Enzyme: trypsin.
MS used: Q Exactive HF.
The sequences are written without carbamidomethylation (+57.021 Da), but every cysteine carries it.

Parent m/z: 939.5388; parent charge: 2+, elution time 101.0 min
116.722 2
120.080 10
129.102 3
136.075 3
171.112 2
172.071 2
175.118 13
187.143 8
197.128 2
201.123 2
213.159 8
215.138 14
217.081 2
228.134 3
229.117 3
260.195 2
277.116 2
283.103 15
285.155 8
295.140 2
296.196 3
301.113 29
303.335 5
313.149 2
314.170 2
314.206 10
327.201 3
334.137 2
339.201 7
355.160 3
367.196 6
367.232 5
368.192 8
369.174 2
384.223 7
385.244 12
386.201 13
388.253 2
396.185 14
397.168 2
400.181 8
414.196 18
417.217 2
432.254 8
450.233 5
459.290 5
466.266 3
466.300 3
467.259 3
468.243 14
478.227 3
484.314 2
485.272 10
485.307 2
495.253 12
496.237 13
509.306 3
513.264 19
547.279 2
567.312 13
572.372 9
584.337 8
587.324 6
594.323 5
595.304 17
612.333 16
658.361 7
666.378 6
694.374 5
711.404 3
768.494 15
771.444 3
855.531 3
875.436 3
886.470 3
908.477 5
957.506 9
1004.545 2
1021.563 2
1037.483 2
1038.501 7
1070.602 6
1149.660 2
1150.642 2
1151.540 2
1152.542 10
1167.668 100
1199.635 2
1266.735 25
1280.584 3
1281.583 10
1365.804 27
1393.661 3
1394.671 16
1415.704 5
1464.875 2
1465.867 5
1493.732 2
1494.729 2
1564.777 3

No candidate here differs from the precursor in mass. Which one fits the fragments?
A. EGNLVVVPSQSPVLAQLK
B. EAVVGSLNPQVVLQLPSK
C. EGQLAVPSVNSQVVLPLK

Result: A, EGNLVVVPSQSPVLAQLK. Matches (b and y ions) = 16 for A, 0 for B and 1 for C.

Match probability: 99%
What each peak is:
129.102  y1-H2O
172.071  GN internal
197.128  VP internal
213.159  LV internal
228.134  NL internal
260.195  y2
283.103  b3-H2O
285.155  GNL internal
295.140  PSQ-H2O internal
296.196  VVP internal
301.113  b3
313.149  PSQ internal
327.201  NLV internal
384.223  GNLV internal
386.201  a4
388.253  y3
396.185  b4-H2O
397.168  b4-NH3
400.181  PSQS internal
414.196  b4
459.290  y4
485.272  a5
495.253  b5-H2O
496.237  b5-NH3
509.306  PVLAQ internal
513.264  b5
572.372  y5
584.337  y11++
594.323  b6-H2O
595.304  b6-NH3
612.333  b6
694.374  b7-NH3
711.404  b7
768.494  y7
855.531  y8
1149.660  y11-H2O
1150.642  y11-NH3
1167.668  y11
1266.735  y12
1365.804  y13
1464.875  y14